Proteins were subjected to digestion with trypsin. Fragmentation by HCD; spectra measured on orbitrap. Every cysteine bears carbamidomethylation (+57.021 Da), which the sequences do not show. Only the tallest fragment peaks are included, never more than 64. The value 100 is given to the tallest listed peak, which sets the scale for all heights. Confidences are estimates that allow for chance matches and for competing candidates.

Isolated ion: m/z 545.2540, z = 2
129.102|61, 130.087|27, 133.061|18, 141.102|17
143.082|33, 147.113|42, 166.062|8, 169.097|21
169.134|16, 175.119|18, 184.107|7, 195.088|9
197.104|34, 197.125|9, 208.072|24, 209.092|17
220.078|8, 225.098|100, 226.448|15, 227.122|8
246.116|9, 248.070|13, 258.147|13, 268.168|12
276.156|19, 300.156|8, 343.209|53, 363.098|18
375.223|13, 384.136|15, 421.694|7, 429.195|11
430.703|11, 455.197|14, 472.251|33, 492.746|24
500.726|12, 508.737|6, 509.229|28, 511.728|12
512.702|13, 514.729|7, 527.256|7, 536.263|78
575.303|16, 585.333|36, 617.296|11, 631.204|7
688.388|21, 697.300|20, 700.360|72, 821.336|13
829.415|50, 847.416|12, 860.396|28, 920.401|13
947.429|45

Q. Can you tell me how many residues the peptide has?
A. Peptide length = 10 residues.

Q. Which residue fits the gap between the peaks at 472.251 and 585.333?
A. The gap amounts to 113.082; the matching residue is leucine or isoleucine (L/I) at residue mass 113.084.

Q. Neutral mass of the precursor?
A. A neutral mass of 1088.493 Da follows from (m/z − 1.00728) × 2.

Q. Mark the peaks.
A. y1 at 175.12, y3 at 343.21, y4 at 472.25, y5 at 585.33, y6 at 700.36, y7 at 860.40, y7++ at 430.70, y8 at 947.43, b2 at 143.08, y7-H2O++ at 421.69, y9-H2O++ at 500.73, internal-SCD at 363.10

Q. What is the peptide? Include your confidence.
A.
- AASCDIEPAR - confident, 99%

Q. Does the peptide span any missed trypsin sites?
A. Missed cleavages: none.

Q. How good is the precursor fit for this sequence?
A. Calculated m/z: 545.2533; error: +1.3 ppm.